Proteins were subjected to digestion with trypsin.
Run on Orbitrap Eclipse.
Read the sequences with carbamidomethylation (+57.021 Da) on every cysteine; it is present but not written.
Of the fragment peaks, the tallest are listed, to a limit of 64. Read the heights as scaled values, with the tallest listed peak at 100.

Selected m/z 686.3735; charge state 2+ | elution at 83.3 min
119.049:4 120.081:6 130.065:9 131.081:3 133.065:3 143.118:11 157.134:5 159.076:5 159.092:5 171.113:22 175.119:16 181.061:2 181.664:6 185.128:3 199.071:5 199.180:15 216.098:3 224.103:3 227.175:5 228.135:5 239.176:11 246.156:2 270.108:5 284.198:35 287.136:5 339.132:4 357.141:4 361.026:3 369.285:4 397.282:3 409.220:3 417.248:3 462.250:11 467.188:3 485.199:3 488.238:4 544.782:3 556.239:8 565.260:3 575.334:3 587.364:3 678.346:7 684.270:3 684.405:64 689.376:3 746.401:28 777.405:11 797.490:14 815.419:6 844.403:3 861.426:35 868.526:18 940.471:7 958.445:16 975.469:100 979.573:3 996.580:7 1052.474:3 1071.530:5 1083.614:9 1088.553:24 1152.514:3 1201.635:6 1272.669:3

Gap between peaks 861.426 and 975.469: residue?
Here the gap is 114.043, a match for asparagine (N) with its residue mass of 114.043.

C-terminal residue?
R, that is, arginine.

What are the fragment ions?
175.119 y1 +R
462.250 y4 +GMV
575.334 y5 +L
689.376 y6 +N
746.401 y7 +G
861.426 y8 +N[Deamidated]
975.469 y9 +N
488.238 y9++
1088.553 y10 +I
544.782 y10++
1201.635 y11 +L
1272.669 y12 +A
171.113 b2 +VA
284.198 b3 +L
397.282 b4 +I
844.403 y8-NH3
958.445 y9-NH3
1071.530 y10-NH3
143.118 a2
369.285 a4
157.134 int AL-CO
185.128 int AL
199.180 int LI-CO
227.175 int LI
228.135 int IN

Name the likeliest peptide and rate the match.
VALINN[Deamidated]GNLGMVR
Reliability: 0.99

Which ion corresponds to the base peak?
m/z 975.469 = y9; the last 9 residues (NNGNLGMVR), charge 1+.

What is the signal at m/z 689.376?
Ion y6 is the peak at m/z 689.376: the last 6 residues (NLGMVR), charge 1+.

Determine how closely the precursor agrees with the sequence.
-1.1 ppm, based on a calculated m/z of 686.3743.

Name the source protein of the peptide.
Acetolactate synthase large subunit IlvB1 (ilvB1, P9WG41), residues 502 to 514.